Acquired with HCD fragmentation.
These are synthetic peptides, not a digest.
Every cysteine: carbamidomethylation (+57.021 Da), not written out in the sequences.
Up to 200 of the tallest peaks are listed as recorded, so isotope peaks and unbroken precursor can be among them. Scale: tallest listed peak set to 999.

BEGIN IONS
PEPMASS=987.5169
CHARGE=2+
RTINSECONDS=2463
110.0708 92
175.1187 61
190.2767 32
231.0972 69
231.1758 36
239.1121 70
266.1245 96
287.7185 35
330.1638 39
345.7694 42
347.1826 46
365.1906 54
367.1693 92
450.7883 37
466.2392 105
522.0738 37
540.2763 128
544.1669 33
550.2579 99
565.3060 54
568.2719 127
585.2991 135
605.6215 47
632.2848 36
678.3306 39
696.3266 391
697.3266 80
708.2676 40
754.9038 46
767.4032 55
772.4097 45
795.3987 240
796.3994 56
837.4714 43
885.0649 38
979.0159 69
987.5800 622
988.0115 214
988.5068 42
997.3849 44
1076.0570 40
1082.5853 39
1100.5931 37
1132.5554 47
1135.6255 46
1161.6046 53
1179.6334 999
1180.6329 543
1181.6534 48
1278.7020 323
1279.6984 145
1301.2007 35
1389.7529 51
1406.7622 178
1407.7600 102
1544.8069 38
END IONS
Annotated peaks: immonium H 110.0708 | y1 175.1187 | b2 231.0972 | internal-TH 239.1121 | internal-HQ 266.1245 | b3 330.1638 | internal-HQV 365.1906 | internal-THQ 367.1693 | internal-VTHQ 466.2392 | a5 540.2763 | b5-H2O 550.2579 | b5 568.2719 | b6 696.3266 | b6 isotope 697.3266 | a7 767.4032 | y14^2+ 772.4097 | b7 795.3987 | b7 isotope 796.3994 | y10 1082.5853 | y11 1179.6334 | y11 isotope 1180.6329 | y12 1278.7020 | y12 isotope 1279.6984 | y13 1406.7622 | y13 isotope 1407.7600
Best match: TEVTHQVPTGSFTLITSR
ID confidence: 99%
Chemical formula: C86H140N24O29
Monoisotopic mass: 1973.0218 Da
Explained intensity: 66%
Order not shown by the fragments: T1-E2, T9-S17